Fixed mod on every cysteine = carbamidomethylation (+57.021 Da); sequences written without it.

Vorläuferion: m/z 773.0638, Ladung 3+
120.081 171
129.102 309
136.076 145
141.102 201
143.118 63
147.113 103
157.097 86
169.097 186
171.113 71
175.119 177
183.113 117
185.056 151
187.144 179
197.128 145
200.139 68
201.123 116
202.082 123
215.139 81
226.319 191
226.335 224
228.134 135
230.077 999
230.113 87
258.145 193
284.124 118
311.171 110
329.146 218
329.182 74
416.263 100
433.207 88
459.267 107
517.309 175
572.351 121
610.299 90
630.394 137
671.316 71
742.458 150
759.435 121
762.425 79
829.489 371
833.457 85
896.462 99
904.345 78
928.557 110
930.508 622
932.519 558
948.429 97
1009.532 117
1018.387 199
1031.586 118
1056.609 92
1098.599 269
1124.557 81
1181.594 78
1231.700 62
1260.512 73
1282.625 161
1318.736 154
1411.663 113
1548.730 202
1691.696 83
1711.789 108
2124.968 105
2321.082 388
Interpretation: LGFDISEGEVTAPAPATCQILK, 0.90
Precursor error: +1.0 ppm; Explained intensity: 20%; Bond coverage: 9 of 21; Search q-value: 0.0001; Observed mass: 2316.170 Da
Fragment ions:
* 930.508 = y8
* 129.102 = y1-H2O
* 1098.599 = y10
* 187.144 = y3²⁺
* 120.081 = imm(F)
* 147.113 = y1
* 948.429 = b9
* 433.207 = b4
* 833.457 = y7
* 762.425 = y6
* 171.113 = b2
* 143.118 = a2
Likely interfering peptide: DNVAGVTLPVFEHYHEGTDSYELTGLAR, 4+, precursor 773.38. Ions: y1 175.119, b2 230.077, b3 329.146, y4 416.263, y5 517.309, y6 630.394, y7 759.435, y9 1009.532, y10 1124.557, y12 1282.625, y13 1411.663, y14 1548.730, y15 1711.789, y18 2124.968, y20 2321.082

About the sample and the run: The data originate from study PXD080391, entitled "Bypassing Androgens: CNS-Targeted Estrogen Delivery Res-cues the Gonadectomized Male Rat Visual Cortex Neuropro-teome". This sample is of Rattus norvegicus origin. Sample conditions: strain: Brown Norway; material: visual cortex. The digest was prepared with trypsin. Instrument | Orbitrap Exploris 480.